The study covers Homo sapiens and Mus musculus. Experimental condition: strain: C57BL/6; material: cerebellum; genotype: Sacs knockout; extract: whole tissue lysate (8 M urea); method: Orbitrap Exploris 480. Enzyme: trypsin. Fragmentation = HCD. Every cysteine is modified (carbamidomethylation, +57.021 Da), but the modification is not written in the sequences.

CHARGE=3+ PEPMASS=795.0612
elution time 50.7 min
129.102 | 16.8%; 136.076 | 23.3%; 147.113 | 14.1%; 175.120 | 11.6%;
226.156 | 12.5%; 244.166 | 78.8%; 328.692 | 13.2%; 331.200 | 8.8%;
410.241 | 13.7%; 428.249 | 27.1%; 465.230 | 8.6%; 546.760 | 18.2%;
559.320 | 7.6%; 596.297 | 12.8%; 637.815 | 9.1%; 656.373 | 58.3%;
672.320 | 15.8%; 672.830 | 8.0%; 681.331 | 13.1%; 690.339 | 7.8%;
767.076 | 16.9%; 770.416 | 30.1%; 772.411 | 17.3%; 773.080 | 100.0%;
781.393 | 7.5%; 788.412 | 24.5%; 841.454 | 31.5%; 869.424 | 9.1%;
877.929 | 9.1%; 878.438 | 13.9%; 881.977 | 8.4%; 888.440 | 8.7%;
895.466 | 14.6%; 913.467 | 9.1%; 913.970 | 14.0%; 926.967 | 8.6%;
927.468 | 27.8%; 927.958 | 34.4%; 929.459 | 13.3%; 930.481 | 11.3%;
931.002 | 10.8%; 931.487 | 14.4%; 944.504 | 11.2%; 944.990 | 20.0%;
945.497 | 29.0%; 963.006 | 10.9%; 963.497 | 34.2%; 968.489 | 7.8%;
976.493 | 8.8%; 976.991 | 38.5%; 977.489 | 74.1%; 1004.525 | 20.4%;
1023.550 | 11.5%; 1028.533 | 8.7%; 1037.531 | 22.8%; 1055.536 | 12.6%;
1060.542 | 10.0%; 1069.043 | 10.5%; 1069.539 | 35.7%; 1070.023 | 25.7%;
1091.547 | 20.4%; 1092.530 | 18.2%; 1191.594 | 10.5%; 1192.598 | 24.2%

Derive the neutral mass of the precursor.
A neutral mass of 2382.162 Da follows from (m/z − 1.00728) × 3.

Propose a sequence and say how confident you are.
DSPLEHHLYVTSYANPGEVVR
Probability: 0.99
Could also be: n/a

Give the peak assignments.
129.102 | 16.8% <n/a>; 136.076 | 23.3% <imm. Y>; 147.113 | 14.1% <n/a>; 175.120 | 11.6% <y1>;
226.156 | 12.5% <n/a>; 244.166 | 78.8% <n/a>; 328.692 | 13.2% <y6++>; 331.200 | 8.8% <n/a>;
410.241 | 13.7% <n/a>; 428.249 | 27.1% <n/a>; 465.230 | 8.6% <b8++>; 546.760 | 18.2% <b9++>;
559.320 | 7.6% <y5>; 596.297 | 12.8% <b10++>; 637.815 | 9.1% <b11-H2O++>; 656.373 | 58.3% <y6>;
672.320 | 15.8% <n/a>; 672.830 | 8.0% <n/a>; 681.331 | 13.1% <b12-H2O++>; 690.339 | 7.8% <b12++>;
767.076 | 16.9% <n/a>; 770.416 | 30.1% <y7>; 772.411 | 17.3% <n/a>; 773.080 | 100.0% <n/a>;
781.393 | 7.5% <n/a>; 788.412 | 24.5% <n/a>; 841.454 | 31.5% <y8>; 869.424 | 9.1% <n/a>;
877.929 | 9.1% <n/a>; 878.438 | 13.9% <n/a>; 881.977 | 8.4% <n/a>; 888.440 | 8.7% <n/a>;
895.466 | 14.6% <n/a>; 913.467 | 9.1% <n/a>; 913.970 | 14.0% <n/a>; 926.967 | 8.6% <n/a>;
927.468 | 27.8% <n/a>; 927.958 | 34.4% <n/a>; 929.459 | 13.3% <b8>; 930.481 | 11.3% <n/a>;
931.002 | 10.8% <n/a>; 931.487 | 14.4% <n/a>; 944.504 | 11.2% <n/a>; 944.990 | 20.0% <n/a>;
945.497 | 29.0% <n/a>; 963.006 | 10.9% <n/a>; 963.497 | 34.2% <n/a>; 968.489 | 7.8% <n/a>;
976.493 | 8.8% <n/a>; 976.991 | 38.5% <y17-H2O++>; 977.489 | 74.1% <y17-NH3++>; 1004.525 | 20.4% <y9>;
1023.550 | 11.5% <n/a>; 1028.533 | 8.7% <n/a>; 1037.531 | 22.8% <n/a>; 1055.536 | 12.6% <n/a>;
1060.542 | 10.0% <n/a>; 1069.043 | 10.5% <n/a>; 1069.539 | 35.7% <n/a>; 1070.023 | 25.7% <n/a>;
1091.547 | 20.4% <y10>; 1092.530 | 18.2% <b9>; 1191.594 | 10.5% <b10>; 1192.598 | 24.2% <y11>

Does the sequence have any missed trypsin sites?
None.